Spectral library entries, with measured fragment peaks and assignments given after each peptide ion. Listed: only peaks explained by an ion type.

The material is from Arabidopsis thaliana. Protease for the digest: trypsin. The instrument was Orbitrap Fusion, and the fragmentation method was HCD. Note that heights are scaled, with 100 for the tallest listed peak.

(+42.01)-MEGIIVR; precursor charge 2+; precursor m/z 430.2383
[84.045, 9] <imm(E-H2O)>
[86.096, 100] <imm(L/I)>
[102.055, 37] <imm(E)>
[104.053, 64] <imm(M)>
[146.063, 51] <a1>
[169.060, 14] <internal EG-H2O>
[174.058, 45] <b1>
[175.119, 45] <y1>
[187.071, 36] <internal EG>
[257.161, 17] <y2-NH3>
[274.188, 36] <y2>
[300.156, 33] <internal EGI>
[303.101, 16] <b2>
[360.122, 13] <b3>
[387.272, 73] <y3>
[500.358, 20] <y4>
[557.377, 92] <y5>
[668.409, 16] <y6-H2O>
[686.420, 73] <y6>
Match probability: 99%

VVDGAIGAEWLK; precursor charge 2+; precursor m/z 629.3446
[159.092, 7] <imm(W)>
[171.149, 99] <a2>
[199.144, 30] <b2>
[244.093, 17] <internal DGA>
[260.196, 7] <y2>
[272.124, 7] <internal VDG>
[314.171, 5] <b3>
[343.160, 19] <internal VDGA>
[357.177, 7] <internal DGAI>
[414.237, 8] <a5>
[442.229, 8] <b5>
[444.185, 6] <internal GAEW>
[446.276, 18] <y3>
[575.316, 8] <y4>
[646.357, 8] <y5>
[703.376, 58] <y6>
[816.459, 37] <y7>
[887.490, 6] <y8>
[944.516, 33] <y9>
[1059.544, 100] <y10>
Match probability: 99%

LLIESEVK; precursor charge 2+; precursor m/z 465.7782
[84.080, 3] <imm(K-NH3)>
[86.096, 100] <imm(L/I)>
[129.102, 7] <y1-H2O>
[130.085, 2] <y1-NH3>
[147.112, 7] <y1>
[199.180, 77] <a2>
[215.138, 4] <internal IE-CO>
[217.082, 7] <internal ES>
[227.175, 19] <b2>
[243.135, 5] <internal IE>
[246.181, 19] <y2>
[316.150, 3] <internal SEV>
[328.114, 2] <internal ESE-H2O>
[330.165, 3] <internal IES>
[346.125, 7] <internal ESE>
[375.222, 3] <y3>
[445.191, 6] <internal ESEV>
[459.206, 6] <internal IESE>
[462.257, 21] <y4>
[573.285, 5] <y5-H2O>
[591.299, 22] <y5>
[686.371, 2] <y6-H2O>
[704.381, 61] <y6>
[817.466, 15] <y7>
Match probability: 99%

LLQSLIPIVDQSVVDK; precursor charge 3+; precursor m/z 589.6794
[147.112, 9] <y1>
[183.149, 46] <internal IP-CO>
[199.180, 29] <a2>
[211.144, 31] <internal IP>
[216.098, 11] <internal QS>
[227.175, 16] <b2>
[262.140, 20] <y2>
[296.197, 15] <internal SLI-H2O>
[310.212, 8] <internal PIV>
[314.207, 16] <internal SLI>
[329.182, 20] <y6-H2O 2+>
[355.235, 13] <b3>
[361.208, 27] <y3>
[424.256, 24] <b4-H2O>
[425.242, 16] <b4-NH3>
[430.194, 10] <internal VDQS>
[442.267, 22] <b4>
[460.275, 9] <y4>
[527.356, 16] <a5>
[537.341, 26] <b5-H2O>
[547.310, 24] <y5>
[550.305, 28] <y10 2+>
[555.351, 35] <b5>
[658.342, 11] <y6-NH3>
[668.436, 38] <b6>
[675.370, 24] <y6>
[765.490, 9] <b7>
[790.395, 76] <y7>
[889.463, 100] <y8>
[1002.548, 22] <y9>
[1099.600, 48] <y10>
Match probability: 99%